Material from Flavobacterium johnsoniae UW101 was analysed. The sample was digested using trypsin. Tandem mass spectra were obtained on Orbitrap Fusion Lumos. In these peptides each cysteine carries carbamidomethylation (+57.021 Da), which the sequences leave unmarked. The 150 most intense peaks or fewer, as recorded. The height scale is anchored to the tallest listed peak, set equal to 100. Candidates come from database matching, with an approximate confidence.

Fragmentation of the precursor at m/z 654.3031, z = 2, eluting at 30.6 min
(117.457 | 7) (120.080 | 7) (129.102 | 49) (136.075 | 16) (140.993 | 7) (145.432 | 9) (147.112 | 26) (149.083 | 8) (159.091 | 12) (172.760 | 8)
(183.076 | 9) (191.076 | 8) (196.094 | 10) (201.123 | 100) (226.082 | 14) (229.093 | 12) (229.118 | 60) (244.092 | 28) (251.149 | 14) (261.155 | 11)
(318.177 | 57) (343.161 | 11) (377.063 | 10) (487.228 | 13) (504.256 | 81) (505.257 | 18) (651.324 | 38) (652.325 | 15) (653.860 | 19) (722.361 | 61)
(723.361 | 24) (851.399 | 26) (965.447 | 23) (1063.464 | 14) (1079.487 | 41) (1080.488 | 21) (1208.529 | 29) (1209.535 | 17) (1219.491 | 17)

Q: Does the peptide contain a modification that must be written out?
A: No, none.

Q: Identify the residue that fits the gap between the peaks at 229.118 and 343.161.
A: The peaks are 114.043 apart, matching asparagine (N) with residue mass 114.043.

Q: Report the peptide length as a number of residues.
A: Residue count: 11.

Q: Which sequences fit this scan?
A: VENNEAFWGNK, very high, 99%

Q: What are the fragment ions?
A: 147.112 (y1) | 261.155 (y2) | 318.177 (y3) | 504.256 (y4) | 651.324 (y5) | 722.361 (y6) | 851.399 (y7) | 965.447 (y8) | 1079.487 (y9) | 1208.529 (y10) | 229.118 (b2) | 343.161 (b3) | 129.102 (y1-H2O) | 487.228 (y4-NH3) | 201.123 (a2) | 226.082 (internal-EN-H2O) | 229.093 (internal-NN) | 244.092 (internal-EN) | 120.080 (imm F) | 159.091 (imm W) | 505.257 (y4 iso1) | 652.325 (y5 iso1) | 723.361 (y6 iso1) | 1080.488 (y9 iso1) | 1209.535 (y10 iso1)

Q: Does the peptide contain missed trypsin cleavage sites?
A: None were missed.

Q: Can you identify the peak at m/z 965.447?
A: Ion: y8. m/z: 965.447. Corresponds to the last 8 residues (NEAFWGNK), charge 1+.

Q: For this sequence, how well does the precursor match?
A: The theoretical value, m/z 654.3044, yields a relative error of -2.0 ppm.